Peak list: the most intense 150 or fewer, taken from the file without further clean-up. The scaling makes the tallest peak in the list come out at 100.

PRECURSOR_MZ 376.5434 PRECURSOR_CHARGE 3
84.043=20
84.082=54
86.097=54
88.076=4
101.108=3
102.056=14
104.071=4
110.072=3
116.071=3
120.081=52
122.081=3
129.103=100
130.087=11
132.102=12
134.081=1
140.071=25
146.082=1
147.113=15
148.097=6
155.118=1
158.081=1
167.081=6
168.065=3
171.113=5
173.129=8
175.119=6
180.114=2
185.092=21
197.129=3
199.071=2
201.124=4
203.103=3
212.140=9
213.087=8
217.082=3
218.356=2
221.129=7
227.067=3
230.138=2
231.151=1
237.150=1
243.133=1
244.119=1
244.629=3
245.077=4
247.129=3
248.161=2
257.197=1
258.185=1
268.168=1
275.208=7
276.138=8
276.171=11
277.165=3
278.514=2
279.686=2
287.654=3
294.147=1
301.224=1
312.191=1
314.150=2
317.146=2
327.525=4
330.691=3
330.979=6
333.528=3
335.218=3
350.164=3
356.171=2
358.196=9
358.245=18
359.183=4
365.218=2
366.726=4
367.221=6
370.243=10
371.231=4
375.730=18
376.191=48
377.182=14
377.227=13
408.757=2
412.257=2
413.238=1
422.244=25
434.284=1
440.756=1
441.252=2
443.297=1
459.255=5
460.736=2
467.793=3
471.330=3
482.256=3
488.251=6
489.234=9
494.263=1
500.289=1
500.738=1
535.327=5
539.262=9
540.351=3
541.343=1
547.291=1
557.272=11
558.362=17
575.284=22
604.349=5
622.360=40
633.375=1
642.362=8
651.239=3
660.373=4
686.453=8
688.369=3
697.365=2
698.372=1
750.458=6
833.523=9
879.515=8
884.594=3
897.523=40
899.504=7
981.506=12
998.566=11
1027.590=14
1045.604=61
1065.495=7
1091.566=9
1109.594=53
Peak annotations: 147.11 = y1+, 275.21 = y2+, 422.24 = y3+, 535.33 = y4+, 268.17 = y4++, 622.36 = y5+, 750.46 = y6+, 897.52 = y7+, 998.57 = y8+, 333.53 = y8+++, 981.51 = b8+, 129.10 = y1-H2O+, 130.09 = y1-NH3+, 257.20 = y2-H2O+, 258.19 = y2-NH3+, 358.25 = y3-CH4SO+, 471.33 = y4-CH4SO+, 558.36 = y5-CH4SO+, 604.35 = y5-H2O+, 686.45 = y6-CH4SO+, 366.73 = y6-H2O++, 367.22 = y6-NH3++, 833.52 = y7-CH4SO+, 879.52 = y7-H2O+, 440.76 = y7-NH3++, 213.09 = b2-H2O+, 488.25 = b4-H2O+, 489.23 = b4-NH3+, 244.63 = b4-H2O++, 575.28 = b5-H2O+, 688.37 = b6-H2O+, 482.26 = b8-H2O++, 102.06 = a1+, 203.10 = a2+, 84.08 = imm. K-NH3, 86.10 = imm. L/I, 101.11 = imm. K, 120.08 = imm. F
First choice: ETFKSIM[Oxidation]KK
Estimated confidence: confident
Formula: C50H86N12O15S
Intensity explained: 50%
Backbone bonds with an ion: 8 of 8
Protein match: Transcription factor p65 (RELA, Q04206)
Protein positions: 307-315
Neutral mass: 1126.608 Da

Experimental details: Taxon: Homo sapiens. Recorded for this sample: extract: MHC class I immunoprecipitated peptides. The samples were not digested with a protease. The data come from orbitrap.